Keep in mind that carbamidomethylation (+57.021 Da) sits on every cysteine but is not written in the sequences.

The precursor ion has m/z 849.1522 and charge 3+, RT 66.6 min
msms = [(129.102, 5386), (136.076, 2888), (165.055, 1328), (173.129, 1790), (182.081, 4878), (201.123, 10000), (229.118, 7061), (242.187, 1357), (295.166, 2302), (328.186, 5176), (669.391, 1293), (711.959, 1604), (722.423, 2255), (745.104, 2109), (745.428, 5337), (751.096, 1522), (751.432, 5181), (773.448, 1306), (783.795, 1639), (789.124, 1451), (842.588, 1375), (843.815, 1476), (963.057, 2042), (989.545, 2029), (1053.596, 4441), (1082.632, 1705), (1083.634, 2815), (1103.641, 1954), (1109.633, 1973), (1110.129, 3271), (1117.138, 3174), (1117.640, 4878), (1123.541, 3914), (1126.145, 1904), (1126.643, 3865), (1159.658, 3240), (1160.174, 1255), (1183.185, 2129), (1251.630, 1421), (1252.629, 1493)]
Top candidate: DIVIKNLEKIKKPRSSNAESLY, probability 0.90
Molecular formula: C113H193N31O35
Calculated monoisotopic mass: 2544.4275 Da
Mass error: +2.8 ppm
Share of listed intensity explained: 54%
Cleavages seen: 7 of 21
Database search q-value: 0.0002
Protein: Proteasome activator complex subunit 3 isoform X1 (LOC113498463, A0A7E5W0X8)
Residues: 230-251
Taxon: Trichoplusia ni
Precursor neutral mass: 2544.435 Da
Assigned peaks: 182.081 -> y1; 295.166 -> y2; 1123.541 -> y10; 1251.630 -> y11; 1109.633 -> y19++; 229.118 -> b2; 328.186 -> b3; 711.959 -> b12++; 1082.632 -> b19++; 1126.145 -> b20++; 1117.138 -> b20-H2O++; 1117.640 -> b20-NH3++; 201.123 -> a2; 242.187 -> IK internal; 136.076 -> Imm-Y; 1110.129 -> y19++ 13C; 1126.643 -> b20++ 13C; 1252.629 -> y11 13C

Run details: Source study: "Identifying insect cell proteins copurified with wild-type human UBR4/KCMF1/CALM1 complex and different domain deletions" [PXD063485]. Sampled organism(s): Trichoplusia ni. Sample conditions: strain: High Five cells; material: purified recombinant human UBR4/KCMF1/CALM1 complex with copurified insect proteins; extract: HisTrap affinity and size-exclusion purification. Cleavage enzyme: Asp-N. Fragment spectra were generated by HCD and measured on Orbitrap Exploris 480.